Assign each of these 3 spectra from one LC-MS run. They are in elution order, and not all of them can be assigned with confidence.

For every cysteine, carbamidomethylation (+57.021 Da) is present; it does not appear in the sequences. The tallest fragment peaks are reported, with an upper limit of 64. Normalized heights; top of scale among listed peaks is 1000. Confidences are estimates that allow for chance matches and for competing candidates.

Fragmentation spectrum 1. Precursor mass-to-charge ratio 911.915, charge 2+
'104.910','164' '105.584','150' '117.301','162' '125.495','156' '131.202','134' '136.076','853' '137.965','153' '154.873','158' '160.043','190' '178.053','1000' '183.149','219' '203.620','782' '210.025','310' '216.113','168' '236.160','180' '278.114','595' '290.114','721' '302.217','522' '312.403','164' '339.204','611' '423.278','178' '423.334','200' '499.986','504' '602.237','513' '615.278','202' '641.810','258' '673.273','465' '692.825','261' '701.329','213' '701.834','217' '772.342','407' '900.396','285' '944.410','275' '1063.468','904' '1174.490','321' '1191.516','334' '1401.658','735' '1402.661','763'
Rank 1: GSYNPLQYQVAHCGQT (90%)
Modifications: only the fixed ones
Elemental formula: C78H115N23O26S
Share of listed intensity explained: 58%
From protein: CCAAT/enhancer-binding protein epsilon (CEBPE, Q15744)
Precursor neutral mass: 1821.815 Da
Specificity: one end was not made by the enzyme
Order taken from the database: G1-N4, P5-L6, H12-T16
Ions assigned: 602.24 y5; 673.27 y6; 772.34 y7; 900.40 y8; 1063.47 y9; 1191.52 y10; 1401.66 y12; 701.33 y12++; 1174.49 y10-NH3; 692.83 y12-NH3++; 290.11 b3-H2O; 615.28 b6-NH3; 278.11 internal YN; 339.20 internal PLQ; 136.08 imm. Y; 701.83 y12++ isotope; 1402.66 y12 isotope

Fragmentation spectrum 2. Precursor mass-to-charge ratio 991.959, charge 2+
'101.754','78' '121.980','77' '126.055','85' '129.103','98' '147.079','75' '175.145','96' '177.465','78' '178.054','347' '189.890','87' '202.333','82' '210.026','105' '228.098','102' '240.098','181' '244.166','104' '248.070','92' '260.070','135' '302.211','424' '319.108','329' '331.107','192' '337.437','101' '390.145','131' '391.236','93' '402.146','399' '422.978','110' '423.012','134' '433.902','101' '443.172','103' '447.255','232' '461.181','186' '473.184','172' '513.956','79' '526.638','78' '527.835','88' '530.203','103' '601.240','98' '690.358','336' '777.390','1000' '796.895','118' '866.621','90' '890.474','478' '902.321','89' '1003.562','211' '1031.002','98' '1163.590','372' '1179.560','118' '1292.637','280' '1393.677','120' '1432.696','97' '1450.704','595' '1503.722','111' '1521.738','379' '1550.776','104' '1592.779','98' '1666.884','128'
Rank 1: M[Oxidation]AGNAEPPPAGAACPQDRR selected as M+1 (30%)
Precursor neutral mass: 1981.903 Da (M+1 peak)
Ions assigned: 1521.74 y14; 1592.78 y15; 796.90 y15++; 390.15 b4; 461.18 b5; 1503.72 y14-H2O; 443.17 b5-H2O

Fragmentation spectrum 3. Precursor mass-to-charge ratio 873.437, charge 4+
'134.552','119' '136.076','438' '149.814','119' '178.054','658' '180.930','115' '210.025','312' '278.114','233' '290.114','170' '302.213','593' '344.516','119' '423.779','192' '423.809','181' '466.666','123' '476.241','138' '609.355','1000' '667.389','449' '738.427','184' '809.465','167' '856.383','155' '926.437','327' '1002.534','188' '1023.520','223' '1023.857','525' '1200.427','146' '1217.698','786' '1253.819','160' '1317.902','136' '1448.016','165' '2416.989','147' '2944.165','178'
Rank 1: GSYNPLQYQVAHCGQTAM[Oxidation]HLPPTLAAPGQPLR selected as M+1 (55%)
Precursor neutral mass: 3489.719 Da (M+1 peak)
Ions assigned: 667.39 y6; 738.43 y7; 809.47 y8; 1217.70 y12; 609.36 y12++; 1023.52 y28+++; 290.11 b3-H2O; 278.11 internal YN; 136.08 imm. Y; 1023.86 y28+++ isotope

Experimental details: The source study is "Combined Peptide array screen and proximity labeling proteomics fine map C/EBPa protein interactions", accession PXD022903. The sample derives from Homo sapiens. Experimental condition: strain: NB4; material: cells; extract: neutravidin pulldown of biotinylated proteins; method: BioID, label-free DDA, Q Exactive HF-X. Proteolytic enzyme: trypsin. Fragmentation by HCD.